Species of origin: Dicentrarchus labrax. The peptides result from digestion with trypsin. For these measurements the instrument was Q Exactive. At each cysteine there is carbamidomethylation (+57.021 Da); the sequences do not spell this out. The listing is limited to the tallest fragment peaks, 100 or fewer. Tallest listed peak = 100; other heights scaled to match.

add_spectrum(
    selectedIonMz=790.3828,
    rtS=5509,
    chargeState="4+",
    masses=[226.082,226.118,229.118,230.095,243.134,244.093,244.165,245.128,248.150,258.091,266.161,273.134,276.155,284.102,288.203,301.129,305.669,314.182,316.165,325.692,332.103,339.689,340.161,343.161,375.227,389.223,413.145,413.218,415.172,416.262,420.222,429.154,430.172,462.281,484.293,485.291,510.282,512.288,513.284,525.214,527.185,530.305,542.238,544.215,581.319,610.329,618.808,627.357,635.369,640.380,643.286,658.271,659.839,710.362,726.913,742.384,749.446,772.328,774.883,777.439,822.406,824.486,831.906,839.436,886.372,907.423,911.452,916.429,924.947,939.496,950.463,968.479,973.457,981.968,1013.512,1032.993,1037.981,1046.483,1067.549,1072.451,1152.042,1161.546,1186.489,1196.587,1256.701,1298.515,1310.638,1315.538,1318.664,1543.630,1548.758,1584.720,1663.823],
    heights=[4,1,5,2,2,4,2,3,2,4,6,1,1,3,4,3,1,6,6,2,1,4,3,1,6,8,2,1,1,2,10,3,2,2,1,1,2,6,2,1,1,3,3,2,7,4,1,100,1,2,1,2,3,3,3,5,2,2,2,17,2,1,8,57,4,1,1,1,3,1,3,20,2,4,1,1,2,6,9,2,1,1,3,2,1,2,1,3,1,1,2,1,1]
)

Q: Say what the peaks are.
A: y(2) +LR (288.20); y(3) +Q (416.26); y(4) +N (530.31); y(5) +P (627.36); y(5)²⁺ (314.18); y(6) +D (742.38); y(7) +P (839.44); y(7)²⁺ (420.22); y(8) +E (968.48); y(9) +V (1067.55); y(10) +E (1196.59); y(11) +N (1310.64); b(2) +HK (266.16); b(4) +PF (510.28); b(5) +A (581.32); b(6)²⁺ +P (339.69); b(7) +V (777.44); b(7)²⁺ (389.22); b(12) (1318.66); b(12)²⁺ (659.84); b(13)²⁺ +T (710.36); b(14) +E (1548.76); b(14)²⁺ (774.88); b(15)²⁺ +N (831.91); b(16)²⁺ +W (924.95); b(17)²⁺ +N (981.97); b(18)²⁺ +E (1046.48); y(5)-NH3 (610.33); y(5)-NH3²⁺ (305.67); y(7)-NH3 (822.41); y(8)-H2O (950.46); b(2)-H2O (248.15); b(16)-NH3²⁺ (916.43); b(17)-NH3²⁺ (973.46); b(18)-NH3²⁺ (1037.98); a(7) (749.45); int EN-H2O (226.08); int EV (229.12); int PC-CO (230.10); int EN (244.09); int PF (245.13); int PC (258.09); int NW-CO (273.13); int NW (301.13); int PFA (316.17); int CGN (332.10); int PNQ (340.16); int NEV (343.16); int PFAP (413.22); int NWN (415.17); int PCGN (429.15); int ENW (430.17); int PFAPV (512.29); int PCGNL (542.24); int ENWN (544.22); int PCGNLT (643.29)

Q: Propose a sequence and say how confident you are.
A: HKPFAPVPCGNLTENWNEVEPDPNQLR - firm, 99%

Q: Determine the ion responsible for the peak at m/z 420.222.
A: m/z 420.222 corresponds to y(7)²⁺, i.e. the last 7 residues (PDPNQLR), charge 2+.

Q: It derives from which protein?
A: Homogentisate 1,2-dioxygenase (hgd, A0A8C4HIJ2), residues 82 to 108.